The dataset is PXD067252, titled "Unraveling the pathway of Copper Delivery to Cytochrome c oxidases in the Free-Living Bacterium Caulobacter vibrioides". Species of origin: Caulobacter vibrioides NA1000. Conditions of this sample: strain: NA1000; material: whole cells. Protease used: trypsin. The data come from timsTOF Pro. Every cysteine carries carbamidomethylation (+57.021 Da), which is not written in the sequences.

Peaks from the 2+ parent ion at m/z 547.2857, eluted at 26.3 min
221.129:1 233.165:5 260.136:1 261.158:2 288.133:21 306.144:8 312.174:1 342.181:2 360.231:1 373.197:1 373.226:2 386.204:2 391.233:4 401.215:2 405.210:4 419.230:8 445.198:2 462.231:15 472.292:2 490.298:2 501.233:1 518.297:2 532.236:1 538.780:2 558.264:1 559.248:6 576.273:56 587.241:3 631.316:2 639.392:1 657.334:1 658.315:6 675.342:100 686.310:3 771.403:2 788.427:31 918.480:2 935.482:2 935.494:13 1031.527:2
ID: GTFIVNGTER
P(correct): 99%
PTMs: none
Chemical formula: C47H76N14O16
Error: +0.4 ppm
Explained intensity: 90%
Cleavages seen: 6 of 9
Protein's organism: Caulobacter vibrioides
Observed mass: 1092.557 Da
Order not shown by the fragments: G1-T2, T8-R10
Marked peaks:
* 675.342 = y6
* 576.273 = y5
* 788.427 = y7
* 288.133 = b3-H2O
* 462.231 = y4
* 935.494 = y8
* 306.144 = b3
* 419.230 = b4
* 658.315 = y6-NH3
* 559.248 = y5-NH3
* 233.165 = FI-CO internal
* 391.233 = a4
* 405.210 = y3
* 518.297 = b5
* 261.158 = FI internal
* 401.215 = b4-H2O
* 386.204 = y7-NH3++
* 771.403 = y7-NH3
* 558.264 = y5-H2O
* 360.231 = FIV internal
* 657.334 = y6-H2O